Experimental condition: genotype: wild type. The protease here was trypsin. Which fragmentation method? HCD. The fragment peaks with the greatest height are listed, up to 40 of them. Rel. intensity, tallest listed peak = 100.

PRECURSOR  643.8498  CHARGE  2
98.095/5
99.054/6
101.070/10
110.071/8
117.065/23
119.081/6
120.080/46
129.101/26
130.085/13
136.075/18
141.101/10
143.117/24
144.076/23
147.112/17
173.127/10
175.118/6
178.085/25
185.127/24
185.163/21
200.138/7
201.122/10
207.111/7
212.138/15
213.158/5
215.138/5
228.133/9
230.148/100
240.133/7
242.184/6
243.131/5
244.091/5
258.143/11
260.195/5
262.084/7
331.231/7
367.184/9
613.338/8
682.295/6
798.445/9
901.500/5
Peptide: [Carbamidomethyl]-SIQDIENVALK
Conf.: 0.70
Other possibilities: another sequence or form, probability 0.30
Fragment annotation:
101.07,imm(Q)
117.07,a1+
129.10,y1-H2O+
130.09,y1-NH3+
147.11,y1+
230.15,a2+
240.13,b2-H2O+
242.18,y2-H2O+
258.14,b2+
260.20,y2+
331.23,y3+
901.50,y8+